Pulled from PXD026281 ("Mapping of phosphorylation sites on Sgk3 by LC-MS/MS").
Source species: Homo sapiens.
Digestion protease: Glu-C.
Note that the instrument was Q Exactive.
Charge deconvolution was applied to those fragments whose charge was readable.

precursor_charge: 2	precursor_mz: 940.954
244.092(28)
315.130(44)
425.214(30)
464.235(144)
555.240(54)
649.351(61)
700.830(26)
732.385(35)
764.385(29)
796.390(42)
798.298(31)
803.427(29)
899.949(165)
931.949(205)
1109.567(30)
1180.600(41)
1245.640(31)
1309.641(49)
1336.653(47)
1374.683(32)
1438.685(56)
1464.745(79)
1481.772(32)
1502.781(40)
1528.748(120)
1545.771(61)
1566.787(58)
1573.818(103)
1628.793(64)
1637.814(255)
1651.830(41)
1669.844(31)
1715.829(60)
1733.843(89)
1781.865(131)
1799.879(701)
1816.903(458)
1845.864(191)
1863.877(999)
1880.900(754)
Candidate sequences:
- QDAKEEANKAM[Oxidation]GKKTSE - 99%
PTMs: oxidation on M11 | Backbone bonds with an ion: 11 of 16 | Protein: Peptidyl-prolyl cis-trans isomerase FKBP5 (FKBP5, Q13451) | Location: 419-435 | Taxon: Homo sapiens | Neutral mass: 1879.893 Da
Peaks accounted for:
244.092(28) <b2>
315.130(44) <b3>
425.214(30) <b4-H2O>
464.235(144) <y4>
555.240(54) <b5-NH3>
649.351(61) <y6>
700.830(26) <b13-NH3^2+>
732.385(35) <y7-CH4SO>
764.385(29) <b14-H2O^2+>
796.390(42) <y7>
798.298(31) <?>
803.427(29) <y8-CH4SO>
899.949(165) <?>
931.949(205) <precursor-H2O^2+>
1109.567(30) <y10>
1180.600(41) <y11>
1245.640(31) <y12-CH4SO>
1309.641(49) <y12>
1336.653(47) <?>
1374.683(32) <y13-CH4SO>
1438.685(56) <y13>
1464.745(79) <?>
1481.772(32) <b14-CH4SO>
1502.781(40) <y14-CH4SO>
1528.748(120) <b14-NH3>
1545.771(61) <b14>
1566.787(58) <y14>
1573.818(103) <y15-CH4SO>
1628.793(64) <b15-H2O>
1637.814(255) <y15>
1651.830(41) <?>
1669.844(31) <b16-CH4SO>
1715.829(60) <b16-H2O>
1733.843(89) <b16>
1781.865(131) <?>
1799.879(701) <?>
1816.903(458) <?>
1845.864(191) <?>
1863.877(999) <?>
1880.900(754) <precursor>